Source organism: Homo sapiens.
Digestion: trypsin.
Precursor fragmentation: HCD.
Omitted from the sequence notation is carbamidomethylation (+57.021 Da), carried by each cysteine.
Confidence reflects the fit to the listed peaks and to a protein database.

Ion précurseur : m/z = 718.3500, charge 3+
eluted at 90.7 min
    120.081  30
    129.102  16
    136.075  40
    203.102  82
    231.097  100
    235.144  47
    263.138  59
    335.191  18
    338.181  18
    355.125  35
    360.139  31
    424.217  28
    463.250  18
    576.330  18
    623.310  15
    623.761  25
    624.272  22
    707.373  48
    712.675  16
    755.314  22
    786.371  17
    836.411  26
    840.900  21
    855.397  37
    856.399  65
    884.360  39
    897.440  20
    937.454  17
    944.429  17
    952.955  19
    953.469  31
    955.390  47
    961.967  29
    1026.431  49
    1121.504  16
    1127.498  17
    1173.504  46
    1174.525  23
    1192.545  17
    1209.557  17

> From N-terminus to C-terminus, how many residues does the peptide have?
It has 19 residues.

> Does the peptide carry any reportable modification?
Yes (deamidation on N5).

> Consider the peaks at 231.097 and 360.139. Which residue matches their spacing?
The distance between the peaks is 129.042, which fits the residue mass of glutamate (E), 129.043.

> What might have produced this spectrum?
TEELN(deam)KEVASNTEMIQTSK (prob. 0.85); TEELNKEVASN(deam)TEMIQTSK (prob. 0.15)
These differ only in where the modification sits.

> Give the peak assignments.
m/z 335.191: y3+
m/z 463.250: y4+
m/z 576.330: y5+
m/z 707.373: y6+
m/z 836.411: y7+
m/z 937.454: y8+
m/z 1209.557: y11+
m/z 840.900: y15++
m/z 897.440: y16++
m/z 961.967: y17++
m/z 231.097: b2+
m/z 360.139: b3+
m/z 129.102: y1-H2O+
m/z 1121.504: y10-NH3+
m/z 1192.545: y11-NH3+
m/z 952.955: y17-H2O++
m/z 953.469: y17-NH3++
m/z 203.102: a2+
m/z 712.675: precursor-NH3+++

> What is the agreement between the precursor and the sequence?
With a calculated m/z of 718.3475, the error comes to +3.5 ppm.

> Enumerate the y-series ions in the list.
y3, y4, y5, y6, y7, y8, y11, y15, y16 and y17.

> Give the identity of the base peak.
At m/z 231.097: b2+, corresponding to the first 2 residues (TE), charge 1+.

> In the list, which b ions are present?
b2 and b3.